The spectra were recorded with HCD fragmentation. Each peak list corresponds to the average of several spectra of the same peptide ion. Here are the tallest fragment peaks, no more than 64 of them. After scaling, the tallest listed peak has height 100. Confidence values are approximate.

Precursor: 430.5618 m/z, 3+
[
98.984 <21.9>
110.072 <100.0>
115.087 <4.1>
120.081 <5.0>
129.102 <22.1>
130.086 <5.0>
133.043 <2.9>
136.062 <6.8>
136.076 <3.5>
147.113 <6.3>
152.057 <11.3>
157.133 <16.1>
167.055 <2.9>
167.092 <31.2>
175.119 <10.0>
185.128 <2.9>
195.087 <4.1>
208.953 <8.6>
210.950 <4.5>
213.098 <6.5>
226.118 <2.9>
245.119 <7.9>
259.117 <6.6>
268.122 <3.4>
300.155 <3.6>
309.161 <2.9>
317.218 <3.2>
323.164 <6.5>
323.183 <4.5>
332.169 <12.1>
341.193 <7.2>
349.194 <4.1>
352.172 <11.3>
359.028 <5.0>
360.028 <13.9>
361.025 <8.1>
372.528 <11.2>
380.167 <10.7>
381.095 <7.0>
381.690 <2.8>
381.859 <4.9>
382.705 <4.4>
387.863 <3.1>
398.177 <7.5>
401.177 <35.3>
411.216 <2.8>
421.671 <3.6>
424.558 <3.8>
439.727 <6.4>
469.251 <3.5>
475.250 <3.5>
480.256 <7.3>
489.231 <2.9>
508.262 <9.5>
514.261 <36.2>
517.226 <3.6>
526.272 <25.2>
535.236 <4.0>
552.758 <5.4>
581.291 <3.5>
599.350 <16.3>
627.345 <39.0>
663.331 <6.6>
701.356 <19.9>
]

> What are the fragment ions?
147.113 = y1 +K, 341.193 = y2 +H(cam), 469.251 = y4 +GA, 526.272 = y5 +G, 663.331 = y6 +H, 332.169 = y6^2, 401.177 = b3 +RED, 514.261 = b4 +L, 627.345 = b5 +L, 382.705 = b6^2 +H, 411.216 = b7^2 +G, 439.727 = b8^2 +G, 475.250 = b9^2 +A, 129.102 = y1-18, 130.086 = y1-17, 323.183 = y2-18, 599.350 = a5, 424.558 = precursor-18^3, 167.092 = HG-28 internal, 195.087 = HG internal, 380.167 = GGAH(cam) internal, 110.072 = immonium H

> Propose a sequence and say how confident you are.
REDLLHGGAH(cam)K
Assignment confidence: almost certain, 99%